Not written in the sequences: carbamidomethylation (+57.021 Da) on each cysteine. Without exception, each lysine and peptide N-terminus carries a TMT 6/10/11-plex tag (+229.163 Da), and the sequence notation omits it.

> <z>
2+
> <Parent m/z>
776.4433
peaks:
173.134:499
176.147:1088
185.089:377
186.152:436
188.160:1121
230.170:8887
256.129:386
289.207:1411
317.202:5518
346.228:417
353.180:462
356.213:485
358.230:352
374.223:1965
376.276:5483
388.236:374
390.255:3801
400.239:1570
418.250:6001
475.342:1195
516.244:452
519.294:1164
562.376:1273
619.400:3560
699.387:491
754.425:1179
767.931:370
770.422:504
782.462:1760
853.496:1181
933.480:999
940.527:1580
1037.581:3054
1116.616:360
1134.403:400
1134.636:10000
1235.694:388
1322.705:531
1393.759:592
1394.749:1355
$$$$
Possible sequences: {"STPPSAYGSVK": 0.99}
Modifications: only the fixed ones; Calculated monoisotopic mass: 1550.8710 Da; Mass error: +0.7 ppm; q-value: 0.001; Measured neutral mass: 1550.872 Da; Specificity: one end was not made by the enzyme
Fragment assignments:
- 230.170: tag ion
- 256.129: int. PSA
- 289.207: a1
- 317.202: b1
- 353.180: int. PPSA
- 376.276: y1
- 390.255: a2
- 400.239: b2-18
- 418.250: b2
- 475.342: y2
- 516.244: int. PPSAY
- 519.294: y8^2+
- 562.376: y3
- 619.400: y4
- 699.387: b5
- 767.931: parent-17^2+
- 770.422: b6
- 782.462: y5
- 853.496: y6
- 933.480: b7
- 940.527: y7
- 1037.581: y8
- 1116.616: y9-18
- 1134.636: y9
- 1235.694: y10

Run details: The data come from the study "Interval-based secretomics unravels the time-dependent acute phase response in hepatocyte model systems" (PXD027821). The biological source of the sample is Homo sapiens. Sample conditions: material: secretome (cell culture supernatant). Peptides were generated by digestion with trypsin. Mass spectrometer: Q Exactive.